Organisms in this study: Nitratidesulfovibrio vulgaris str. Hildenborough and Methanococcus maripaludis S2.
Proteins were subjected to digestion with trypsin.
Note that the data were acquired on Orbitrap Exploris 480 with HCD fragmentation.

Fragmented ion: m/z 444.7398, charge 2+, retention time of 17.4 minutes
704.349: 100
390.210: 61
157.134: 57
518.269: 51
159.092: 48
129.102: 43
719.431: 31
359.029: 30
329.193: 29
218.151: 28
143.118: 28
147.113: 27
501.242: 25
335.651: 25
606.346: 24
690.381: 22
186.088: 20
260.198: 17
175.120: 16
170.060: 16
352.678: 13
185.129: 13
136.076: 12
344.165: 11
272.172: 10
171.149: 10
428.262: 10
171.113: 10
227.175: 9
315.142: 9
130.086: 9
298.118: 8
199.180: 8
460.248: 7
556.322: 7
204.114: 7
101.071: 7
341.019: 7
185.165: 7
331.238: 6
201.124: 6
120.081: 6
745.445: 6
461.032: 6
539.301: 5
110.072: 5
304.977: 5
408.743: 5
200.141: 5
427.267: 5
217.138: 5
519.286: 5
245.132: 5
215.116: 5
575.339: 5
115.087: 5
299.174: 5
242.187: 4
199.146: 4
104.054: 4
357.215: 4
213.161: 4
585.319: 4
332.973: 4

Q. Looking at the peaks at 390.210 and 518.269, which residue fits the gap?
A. Taking the difference yields 128.059, in agreement with glutamine (Q), residue mass 128.059.

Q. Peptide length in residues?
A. It has 8 residues.

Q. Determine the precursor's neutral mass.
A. A neutral mass of 887.465 Da follows from (m/z − 1.00728) × 2.

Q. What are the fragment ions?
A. 704.349 (y6+) | 390.210 (y4+) | 157.134 (a2+) | 518.269 (y5+) | 159.092 (imm. W) | 501.242 (y5-NH3+) | 175.120 (y1+) | 352.678 (y6++) | 185.129 (b2+) | 344.165 (y6-NH3++) | 101.071 (imm. Q)

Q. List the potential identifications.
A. AIWQGASR, probability 90%

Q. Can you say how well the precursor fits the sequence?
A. Referenced to the computed m/z of 444.7380, the error is +4.2 ppm.

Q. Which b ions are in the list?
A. b2.